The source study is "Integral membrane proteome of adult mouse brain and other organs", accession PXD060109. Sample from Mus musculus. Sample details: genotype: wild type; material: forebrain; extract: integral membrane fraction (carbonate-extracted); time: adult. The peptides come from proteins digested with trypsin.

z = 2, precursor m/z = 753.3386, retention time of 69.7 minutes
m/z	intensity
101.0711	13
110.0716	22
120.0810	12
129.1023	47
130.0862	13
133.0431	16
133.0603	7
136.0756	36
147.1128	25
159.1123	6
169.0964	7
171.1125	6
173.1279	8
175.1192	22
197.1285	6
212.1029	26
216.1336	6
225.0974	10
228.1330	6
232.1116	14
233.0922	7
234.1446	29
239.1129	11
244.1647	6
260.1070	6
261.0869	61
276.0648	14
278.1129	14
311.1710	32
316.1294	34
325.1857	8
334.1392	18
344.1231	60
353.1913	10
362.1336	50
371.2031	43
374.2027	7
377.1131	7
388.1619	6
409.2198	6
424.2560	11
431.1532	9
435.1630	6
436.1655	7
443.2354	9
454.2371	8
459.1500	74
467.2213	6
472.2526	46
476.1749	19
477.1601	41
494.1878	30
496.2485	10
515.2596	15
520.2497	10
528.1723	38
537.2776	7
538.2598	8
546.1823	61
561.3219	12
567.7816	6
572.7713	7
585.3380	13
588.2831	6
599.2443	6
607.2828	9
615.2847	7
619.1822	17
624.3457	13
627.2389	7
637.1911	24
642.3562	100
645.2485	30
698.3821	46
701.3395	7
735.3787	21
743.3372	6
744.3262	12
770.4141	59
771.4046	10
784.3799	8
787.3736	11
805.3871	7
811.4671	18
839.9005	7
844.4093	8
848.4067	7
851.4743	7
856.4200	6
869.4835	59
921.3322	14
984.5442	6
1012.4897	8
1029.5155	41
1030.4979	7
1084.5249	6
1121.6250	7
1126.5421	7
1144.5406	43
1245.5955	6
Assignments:
147.1128  y1 +K
234.1446  y2 +S
371.2031  y3 +H
472.2526  y4 +T
585.3380  y5 +L
642.3562  y6 +G
770.4141  y7 +Q
869.4835  y8 +V
1029.5155  y9 +C(cam)
515.2596  y9^2+
1144.5406  y10 +D
572.7713  y10^2+
1245.5955  y11 +T
261.0869  b2 +YN(-nh3)
362.1336  b3 +T
477.1601  b4 +D
637.1911  b5 +C(cam)
921.3322  b8 +VQG
129.1023  y1-18
130.0862  y1-17
216.1336  y2-18
353.1913  y3-18
454.2371  y4-18
624.3457  y6-18
851.4743  y8-18
1012.4897  y9-17
344.1231  b3-18
459.1500  b4-18
619.1822  b5-18
233.0922  a2
334.1392  a3
744.3262  precursor-18^2+
171.1125  int(GL)
225.0974  int(HS)
228.1330  int(VQ)
232.1116  int(C(cam)V-28)
239.1129  int(TH)
260.1070  int(C(cam)V)
276.0648  int(DC(cam))
377.1131  int(TDC(cam))
388.1619  int(C(cam)VQ)
409.2198  int(GLTH)
101.0711  immonium Q
110.0716  immonium H
133.0431  immonium C(cam)
136.0756  immonium Y
Match: YN(-nh3)TDC(cam)VQGLTHSK, likely